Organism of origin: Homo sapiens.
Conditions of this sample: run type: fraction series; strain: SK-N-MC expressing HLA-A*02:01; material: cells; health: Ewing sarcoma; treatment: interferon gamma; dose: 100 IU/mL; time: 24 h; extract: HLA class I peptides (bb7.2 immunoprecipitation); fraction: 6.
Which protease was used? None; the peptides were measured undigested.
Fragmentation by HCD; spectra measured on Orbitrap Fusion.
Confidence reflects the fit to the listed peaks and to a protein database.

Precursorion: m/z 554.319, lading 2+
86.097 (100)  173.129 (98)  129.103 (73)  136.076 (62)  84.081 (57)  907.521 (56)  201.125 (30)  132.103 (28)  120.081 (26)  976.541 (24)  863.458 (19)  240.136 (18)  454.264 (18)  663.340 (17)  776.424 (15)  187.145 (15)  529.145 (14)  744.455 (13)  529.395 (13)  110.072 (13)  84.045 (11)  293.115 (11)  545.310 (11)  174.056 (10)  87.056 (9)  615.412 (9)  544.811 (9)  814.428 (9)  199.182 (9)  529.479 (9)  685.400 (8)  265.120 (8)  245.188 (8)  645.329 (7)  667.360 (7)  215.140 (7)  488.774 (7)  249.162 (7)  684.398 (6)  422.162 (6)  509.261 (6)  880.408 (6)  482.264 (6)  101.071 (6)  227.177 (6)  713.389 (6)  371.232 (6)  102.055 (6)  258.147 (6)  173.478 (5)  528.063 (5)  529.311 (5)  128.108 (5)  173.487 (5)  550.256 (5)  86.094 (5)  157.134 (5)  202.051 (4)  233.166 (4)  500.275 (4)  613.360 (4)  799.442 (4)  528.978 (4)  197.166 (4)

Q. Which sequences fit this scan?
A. SIYEEKLLL
Estimated probability: 99%

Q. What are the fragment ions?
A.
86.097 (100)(imm(L/I))  173.129 (98)(a2)  129.103 (73)(unassigned)  136.076 (62)(imm(Y))  84.081 (57)(imm(K-NH3))  907.521 (56)(y7)  201.125 (30)(b2)  132.103 (28)(y1)  120.081 (26)(unassigned)  976.541 (24)(b8)  863.458 (19)(b7)  240.136 (18)(internal EK-H2O)  454.264 (18)(y7²⁺)  663.340 (17)(unassigned)  776.424 (15)(unassigned)  187.145 (15)(unassigned)  529.145 (14)(unassigned)  744.455 (13)(y6)  529.395 (13)(unassigned)  110.072 (13)(unassigned)  84.045 (11)(imm(E-H2O))  293.115 (11)(internal YE)  545.310 (11)(unassigned)  174.056 (10)(unassigned)  87.056 (9)(unassigned)  615.412 (9)(y5)  544.811 (9)(unassigned)  814.428 (9)(unassigned)  199.182 (9)(unassigned)  529.479 (9)(unassigned)  685.400 (8)(unassigned)  265.120 (8)(internal YE-CO)  245.188 (8)(y2)  645.329 (7)(unassigned)  667.360 (7)(unassigned)  215.140 (7)(unassigned)  488.774 (7)(b8²⁺)  249.162 (7)(unassigned)  684.398 (6)(unassigned)  422.162 (6)(internal YEE)  509.261 (6)(unassigned)  880.408 (6)(unassigned)  482.264 (6)(unassigned)  101.071 (6)(unassigned)  227.177 (6)(y2-H2O)  713.389 (6)(unassigned)  371.232 (6)(internal EKL)  102.055 (6)(imm(E))  258.147 (6)(internal EK)  173.478 (5)(unassigned)  528.063 (5)(unassigned)  529.311 (5)(unassigned)  128.108 (5)(unassigned)  173.487 (5)(unassigned)  550.256 (5)(internal YEEK)  86.094 (5)(unassigned)  157.134 (5)(unassigned)  202.051 (4)(unassigned)  233.166 (4)(unassigned)  500.275 (4)(internal EEKL)  613.360 (4)(unassigned)  799.442 (4)(unassigned)  528.978 (4)(unassigned)  197.166 (4)(unassigned)

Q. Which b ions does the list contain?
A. b2, b7 and b8.

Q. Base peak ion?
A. mz=86.097; ion=imm(L/I); description=the immonium ion of leucine or isoleucine

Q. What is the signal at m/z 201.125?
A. The ion at m/z 201.125 is b2, corresponding to the first 2 residues (SI), charge 1+.